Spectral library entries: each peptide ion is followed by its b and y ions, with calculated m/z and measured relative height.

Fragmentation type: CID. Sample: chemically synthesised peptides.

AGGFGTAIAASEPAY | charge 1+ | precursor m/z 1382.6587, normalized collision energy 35
peak 1311.622 I=1 [y14]
peak 1254.600 I=5 [y13]
peak 1201.585 I=22 [b14]
peak 1197.579 I=1 [y12]
peak 1130.548 I=4 [b13]
peak 1050.510 I=3 [y11]
peak 1033.495 I=100 [b12]
peak 993.489 I=1 [y10]
peak 904.452 I=10 [b11]
peak 892.441 I=2 [y9]
peak 821.404 I=5 [y8]
peak 817.420 I=24 [b10]
peak 746.383 I=14 [b9]
peak 708.320 I=10 [y7]
peak 675.346 I=7 [b8]
peak 637.283 I=1 [y6]
peak 566.246 I=1 [y5]
peak 562.262 I=2 [b7]
peak 491.225 I=1 [b6]
peak 479.214 I=1 [y4]
peak 390.177 I=1 [b5]

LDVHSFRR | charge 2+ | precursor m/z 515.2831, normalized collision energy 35
peak 916.475 I=1 [y7]
peak 855.447 I=4 [b7]
peak 801.448 I=1 [y6]
peak 702.379 I=1 [y5]
peak 699.346 I=1 [b6]
peak 565.320 I=3 [y4]
peak 552.278 I=1 [b5]
peak 478.288 I=1 [y3]
peak 465.246 I=1 [b4]
peak 458.741 I=3 [y7++]
peak 428.227 I=1 [b7++]
peak 401.228 I=100 [y6++]
peak 351.693 I=4 [y5++]
peak 331.220 I=1 [y2]
peak 328.187 I=1 [b3]
peak 283.164 I=1 [y4++]
peak 233.126 I=1 [b4++]
peak 229.118 I=1 [b2]
peak 175.119 I=3 [y1]

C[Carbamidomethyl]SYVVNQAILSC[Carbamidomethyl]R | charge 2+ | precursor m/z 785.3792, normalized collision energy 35
peak 1395.640 I=26 [b12]
peak 1322.688 I=9 [y11]
peak 1235.609 I=11 [b11]
peak 1159.625 I=20 [y10]
peak 1148.577 I=34 [b10]
peak 1060.557 I=69 [y9]
peak 1035.493 I=53 [b9]
peak 961.488 I=84 [y8]
peak 922.409 I=8 [b8]
peak 851.372 I=14 [b7]
peak 847.445 I=31 [y7]
peak 723.313 I=49 [b6]
peak 719.387 I=72 [y6]
peak 705.364 I=11 [y12++]
peak 661.848 I=20 [y11++]
peak 648.350 I=32 [y5]
peak 609.270 I=19 [b5]
peak 580.316 I=2 [y10++]
peak 535.266 I=100 [y4]
peak 530.782 I=19 [y9++]
peak 510.202 I=39 [b4]
peak 481.248 I=12 [y8++]
peak 424.226 I=18 [y7++]
peak 422.182 I=64 [y3]
peak 411.133 I=22 [b3]
peak 360.197 I=13 [y6++]
peak 335.150 I=21 [y2]
peak 248.070 I=5 [b2]

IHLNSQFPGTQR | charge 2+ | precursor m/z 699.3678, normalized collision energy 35
peak 1284.644 I=1 [y11]
peak 1223.617 I=7 [b11]
peak 1147.585 I=100 [y10]
peak 1095.558 I=3 [b10]
peak 1034.501 I=65 [y9]
peak 994.510 I=3 [b9]
peak 937.489 I=4 [b8]
peak 920.458 I=27 [y8]
peak 840.436 I=58 [b7]
peak 833.426 I=14 [y7]
peak 705.368 I=29 [y6]
peak 693.368 I=10 [b6]
peak 642.826 I=69 [y11++]
peak 612.312 I=1 [b11++]
peak 574.296 I=2 [y10++]
peak 565.309 I=6 [b5]
peak 558.299 I=81 [y5]
peak 548.283 I=3 [b10++]
peak 517.754 I=1 [y9++]
peak 478.277 I=11 [b4]
peak 469.248 I=1 [b8++]
peak 461.247 I=6 [y4]
peak 417.217 I=1 [y7++]
peak 404.225 I=2 [y3]
peak 364.234 I=28 [b3]
peak 353.188 I=2 [y6++]
peak 347.188 I=2 [b6++]
peak 303.178 I=3 [y2]
peak 251.150 I=39 [b2]